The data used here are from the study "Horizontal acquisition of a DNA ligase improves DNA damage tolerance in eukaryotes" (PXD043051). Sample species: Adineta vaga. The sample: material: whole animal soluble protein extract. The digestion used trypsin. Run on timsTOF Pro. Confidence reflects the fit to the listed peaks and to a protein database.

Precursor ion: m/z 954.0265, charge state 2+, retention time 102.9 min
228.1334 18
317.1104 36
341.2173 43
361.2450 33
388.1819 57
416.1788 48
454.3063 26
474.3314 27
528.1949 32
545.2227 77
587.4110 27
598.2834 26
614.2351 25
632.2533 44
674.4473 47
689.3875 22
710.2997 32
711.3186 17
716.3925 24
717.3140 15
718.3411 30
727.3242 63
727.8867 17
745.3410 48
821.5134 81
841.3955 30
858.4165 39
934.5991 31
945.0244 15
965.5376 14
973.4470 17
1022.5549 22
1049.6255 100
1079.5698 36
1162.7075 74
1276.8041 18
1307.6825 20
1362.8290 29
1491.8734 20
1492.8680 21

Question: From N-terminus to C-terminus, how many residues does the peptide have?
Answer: Length: 17 residues.

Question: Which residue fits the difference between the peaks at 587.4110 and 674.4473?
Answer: The spacing of 87.0363 matches serine (S), whose residue mass is 87.0320.

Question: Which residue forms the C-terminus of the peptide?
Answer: Lysine (K).

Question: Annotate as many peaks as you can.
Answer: y3 +ITK at 361.2450, y4 +L at 474.3314, y5 +L at 587.4110, y6 +S at 674.4473, y7 +F at 821.5134, y8 +I at 934.5991, y9 +N(deam) at 1049.6255, y10 +I at 1162.7075, y12 +SL at 1362.8290, y13 +E at 1491.8734, b3 +SDN at 317.1104, b4 +V at 416.1788, b5 +E at 545.2227, b6 +S at 632.2533, b7 +L at 745.3410, b8 +I at 858.4165, b9 +N(deam) at 973.4470, b5-NH3 at 528.1949, b6-H2O at 614.2351, b7-H2O at 727.3242, b8-NH3 at 841.3955, a4 at 388.1819, parent-H2O 2+ at 945.0244, y13 M+1 at 1492.8680

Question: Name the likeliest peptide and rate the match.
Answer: SDNVESLIN(deam)IFSLLITK
Match confidence: 99%

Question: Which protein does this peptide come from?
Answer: Uncharacterized protein (XAT740_LOCUS48001, A0A816B3F2, Adineta ricciae), residues 330 to 346; number of other genes with the same peptide: 2.

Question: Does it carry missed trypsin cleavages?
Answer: None were missed.

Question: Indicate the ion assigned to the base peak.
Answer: The peak at m/z 1049.6255 is the ion y9, which here means the last 9 residues (NIFSLLITK), charge 1+.

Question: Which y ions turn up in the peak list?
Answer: y3, y4, y5, y6, y7, y8, y9, y10, y12 and y13.